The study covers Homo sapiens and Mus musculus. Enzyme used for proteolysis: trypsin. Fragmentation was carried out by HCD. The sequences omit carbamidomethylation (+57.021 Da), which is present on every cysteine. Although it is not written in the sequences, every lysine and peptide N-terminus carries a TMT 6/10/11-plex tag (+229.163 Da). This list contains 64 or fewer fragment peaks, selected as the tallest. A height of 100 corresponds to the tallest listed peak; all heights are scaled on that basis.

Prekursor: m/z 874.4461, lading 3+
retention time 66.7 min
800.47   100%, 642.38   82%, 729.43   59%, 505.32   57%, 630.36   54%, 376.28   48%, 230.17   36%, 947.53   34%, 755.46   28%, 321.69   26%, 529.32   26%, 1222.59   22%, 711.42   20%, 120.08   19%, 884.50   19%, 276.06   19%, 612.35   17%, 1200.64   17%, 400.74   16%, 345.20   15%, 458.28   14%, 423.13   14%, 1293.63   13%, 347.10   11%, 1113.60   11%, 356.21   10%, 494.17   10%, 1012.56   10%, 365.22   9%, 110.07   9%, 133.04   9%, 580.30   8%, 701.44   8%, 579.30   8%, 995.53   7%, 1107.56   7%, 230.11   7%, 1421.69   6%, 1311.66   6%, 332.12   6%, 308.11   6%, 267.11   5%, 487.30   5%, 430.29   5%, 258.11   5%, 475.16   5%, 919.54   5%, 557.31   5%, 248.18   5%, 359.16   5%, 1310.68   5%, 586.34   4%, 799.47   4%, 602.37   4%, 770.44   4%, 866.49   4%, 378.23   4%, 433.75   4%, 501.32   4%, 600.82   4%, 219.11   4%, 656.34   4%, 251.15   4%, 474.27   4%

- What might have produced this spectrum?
  1. DLATVAFCDAQSTQEIHEK | confident, 99%

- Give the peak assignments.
  800.47: b6
642.38: y3
729.43: b5
505.32: y2
630.36: b4
376.28: y1
230.17: tag ion
947.53: b7
755.46: y4
321.69: y3²⁺
529.32: b3
1222.59: b9
711.42: b5-H2O
120.08: imm F
884.50: y5
276.06: internal-CD
612.35: b4-H2O
1200.64: y8
345.20: b1
458.28: b2
423.13: internal-FCD
1293.63: b10
347.10: internal-CDA
1113.60: y7
494.17: internal-AFCD
1012.56: y6
110.07: imm H
133.04: imm C(cam)
701.44: a5
995.53: y6-NH3
1107.56: b8
230.11: internal-TQ
1421.69: b11
1311.66: y9-NH3
308.11: internal-FC
267.11: internal-HE
487.30: y2-H2O
430.29: a2
258.11: internal-QE
475.16: internal-CDAQ
919.54: a7
557.31: y7²⁺
359.16: internal-TQE
1310.68: y9-H2O
602.37: a4
866.49: y5-H2O
378.23: y4²⁺
433.75: y5-H2O²⁺
501.32: a3
600.82: y8²⁺
219.11: internal-AF
656.34: y9-NH3²⁺
251.15: internal-IH